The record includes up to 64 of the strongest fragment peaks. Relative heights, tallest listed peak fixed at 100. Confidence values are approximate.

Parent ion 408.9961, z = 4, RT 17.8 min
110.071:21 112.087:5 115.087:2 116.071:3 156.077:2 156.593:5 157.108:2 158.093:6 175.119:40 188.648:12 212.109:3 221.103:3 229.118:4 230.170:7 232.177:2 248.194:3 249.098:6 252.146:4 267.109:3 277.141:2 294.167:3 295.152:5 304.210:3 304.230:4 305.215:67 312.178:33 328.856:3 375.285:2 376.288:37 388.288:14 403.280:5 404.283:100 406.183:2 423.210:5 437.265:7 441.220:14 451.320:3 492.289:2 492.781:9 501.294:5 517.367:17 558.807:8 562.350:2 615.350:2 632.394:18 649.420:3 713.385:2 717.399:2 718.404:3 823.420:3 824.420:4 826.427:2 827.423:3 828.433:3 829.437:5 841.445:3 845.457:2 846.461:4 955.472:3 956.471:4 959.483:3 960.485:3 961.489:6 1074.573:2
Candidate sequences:
1. [TMTpro]-VLDQK[TMTpro]EHR	firm, 99%
Modified residues: a TMTpro tag on the N-terminus and a TMTpro tag on K5; Formula: C59[13C]14H123N17[15N]4O20; Calculated monoisotopic mass: 1631.9604 Da; Error: -3.1 ppm; Intensity explained: 76%; Protein: Heterogeneous nuclear ribonucleoprotein A/B (HNRNPAB, Q99729); Residues: 126-133; Taxon: Homo sapiens; Observed mass: 1631.955 Da
Labelled peaks: 175.119 (y1 +R), 312.178 (y2 +H), 156.593 (y2^2), 441.220 (y3 +E), 437.265 (y4^2 +K[TMTpro]), 501.294 (y5^2 +Q), 558.807 (y6^2 +D), 615.350 (y7^2 +L), 404.283 (b1 +[TMTpro]-V), 517.367 (b2 +L), 632.394 (b3 +D), 157.108 (y1-H2O), 158.093 (y1-NH3), 294.167 (y2-H2O), 295.152 (y2-NH3), 423.210 (y3-H2O), 212.109 (y3-H2O^2), 492.289 (y5-H2O^2), 492.781 (y5-NH3^2), 376.288 (a1), 229.118 (internal LD), 249.098 (internal EH-H2O), 267.109 (internal EH), 562.350 (internal K[TMTpro]E), 110.071 (imm(H)), 112.087 (imm(R-NH3)), 305.215 (cleaved tag)

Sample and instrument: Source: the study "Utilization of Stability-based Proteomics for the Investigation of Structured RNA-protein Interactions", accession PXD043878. Sample origin: Homo sapiens. Sample conditions: strain: LNCaP; material: nuclear lysate. The peptides result from digestion with trypsin. Mass spectrometer: Orbitrap Exploris 480. Fragmentation method: HCD.